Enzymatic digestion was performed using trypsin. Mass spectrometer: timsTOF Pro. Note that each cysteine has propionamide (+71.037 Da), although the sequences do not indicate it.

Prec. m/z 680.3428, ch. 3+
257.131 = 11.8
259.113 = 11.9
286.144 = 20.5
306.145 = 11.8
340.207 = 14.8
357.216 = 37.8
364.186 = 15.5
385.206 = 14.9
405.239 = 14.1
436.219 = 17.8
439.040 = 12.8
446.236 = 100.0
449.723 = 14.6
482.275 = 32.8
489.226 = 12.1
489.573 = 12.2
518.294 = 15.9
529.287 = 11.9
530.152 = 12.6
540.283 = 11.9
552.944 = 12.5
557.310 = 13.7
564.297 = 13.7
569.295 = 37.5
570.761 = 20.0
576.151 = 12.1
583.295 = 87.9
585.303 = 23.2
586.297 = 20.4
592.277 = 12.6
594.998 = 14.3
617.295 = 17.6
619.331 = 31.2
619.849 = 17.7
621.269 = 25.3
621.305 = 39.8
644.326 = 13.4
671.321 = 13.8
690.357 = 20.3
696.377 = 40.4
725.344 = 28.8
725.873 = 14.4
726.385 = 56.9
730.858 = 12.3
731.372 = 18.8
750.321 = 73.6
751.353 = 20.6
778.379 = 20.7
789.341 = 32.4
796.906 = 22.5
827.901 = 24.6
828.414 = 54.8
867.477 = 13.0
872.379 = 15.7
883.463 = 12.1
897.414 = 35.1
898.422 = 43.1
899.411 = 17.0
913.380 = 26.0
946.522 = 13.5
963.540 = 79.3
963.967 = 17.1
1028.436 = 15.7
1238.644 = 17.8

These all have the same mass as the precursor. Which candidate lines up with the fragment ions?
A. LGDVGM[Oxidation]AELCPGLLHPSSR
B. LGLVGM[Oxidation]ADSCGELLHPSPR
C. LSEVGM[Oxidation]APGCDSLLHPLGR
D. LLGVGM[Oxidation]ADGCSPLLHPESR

LGDVGM[Oxidation]AELCPGLLHPSSR, candidate A. Count the b and y ions that match: 13 for A, 0 for B, 1 for C and 0 for D.

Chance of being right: 0.99
Ion assignments:
446.236 y4
583.295 y5
696.377 y6
405.239 y7²⁺
963.540 y9
482.275 y9²⁺
569.295 y10²⁺
690.357 y12²⁺
725.873 y13²⁺
827.901 y15²⁺
286.144 b3
385.206 b4
789.341 b8
946.522 y9-NH3
725.344 b8-CH4SO
357.216 a4